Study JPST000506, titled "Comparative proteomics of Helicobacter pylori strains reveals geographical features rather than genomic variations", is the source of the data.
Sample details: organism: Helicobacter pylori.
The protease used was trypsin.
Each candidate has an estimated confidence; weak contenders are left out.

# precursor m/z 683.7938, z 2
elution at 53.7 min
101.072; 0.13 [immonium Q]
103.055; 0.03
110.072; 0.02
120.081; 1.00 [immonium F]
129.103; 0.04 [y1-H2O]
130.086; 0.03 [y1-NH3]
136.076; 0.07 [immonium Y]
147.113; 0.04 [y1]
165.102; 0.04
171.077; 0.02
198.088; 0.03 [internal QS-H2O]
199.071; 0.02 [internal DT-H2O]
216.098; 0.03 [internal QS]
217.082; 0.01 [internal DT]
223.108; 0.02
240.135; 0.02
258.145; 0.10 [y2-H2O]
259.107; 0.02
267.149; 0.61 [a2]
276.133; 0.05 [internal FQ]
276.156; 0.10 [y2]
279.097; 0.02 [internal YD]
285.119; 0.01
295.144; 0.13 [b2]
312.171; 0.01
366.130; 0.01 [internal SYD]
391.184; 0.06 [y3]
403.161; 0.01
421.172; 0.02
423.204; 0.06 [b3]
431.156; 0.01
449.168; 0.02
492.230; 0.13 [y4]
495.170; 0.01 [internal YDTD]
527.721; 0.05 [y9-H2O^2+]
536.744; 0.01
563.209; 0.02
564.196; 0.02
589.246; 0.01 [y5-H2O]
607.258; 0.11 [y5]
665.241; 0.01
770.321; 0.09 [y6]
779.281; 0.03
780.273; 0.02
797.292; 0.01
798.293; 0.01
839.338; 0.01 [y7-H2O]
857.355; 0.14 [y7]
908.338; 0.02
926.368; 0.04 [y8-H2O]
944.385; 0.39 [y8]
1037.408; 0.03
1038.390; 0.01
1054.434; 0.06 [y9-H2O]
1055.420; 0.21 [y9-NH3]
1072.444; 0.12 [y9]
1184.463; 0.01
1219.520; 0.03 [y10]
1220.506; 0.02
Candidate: FFQSSYDTDEK 99%
Error: +0.4 ppm | Bond coverage: 10 of 10 | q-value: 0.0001 | Stretches of unproven order: none